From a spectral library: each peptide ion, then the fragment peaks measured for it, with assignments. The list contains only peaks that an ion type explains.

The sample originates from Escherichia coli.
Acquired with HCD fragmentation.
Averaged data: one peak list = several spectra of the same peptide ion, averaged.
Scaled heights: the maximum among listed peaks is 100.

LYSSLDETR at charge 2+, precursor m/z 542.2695
84.045 3 Imm-E-H2O
86.097 88 Imm-L/I
112.087 3 Imm-R-NH3
136.075 100 Imm-Y
158.092 3 y1-NH3+
175.118 15 y1+
223.107 5 YS-CO internal
229.118 2 LD internal
249.159 82 a2+
251.102 4 YS internal
259.140 3 b2-H2O+
276.165 16 y2+
277.153 17 b2+
364.185 2 b3+
405.208 12 y3+
520.234 13 y4+
633.318 10 y5+
720.349 18 y6+
789.370 4 y7-H2O+
790.362 2 b7-H2O+
807.381 88 y7+
952.435 2 y8-H2O+
970.444 13 y8+
Match probability: 99%

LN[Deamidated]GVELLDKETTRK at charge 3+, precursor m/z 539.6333
129.102 44 y1-H2O+
147.113 13 y1+
401.166 11 N[Deamidated]GVE internal
505.311 8 y4+
514.251 10 b5+
552.326 11 y9++
607.842 8 y10-H2O++
616.846 20 y10++
634.350 17 y5+
694.890 24 y12++
743.399 18 y13-H2O++
743.896 19 y13-NH3++
752.404 100 y13++
762.447 17 y6+
837.441 15 b8-H2O+
877.471 25 y7+
990.562 19 y8+
1103.642 10 y9+
Match probability: 99%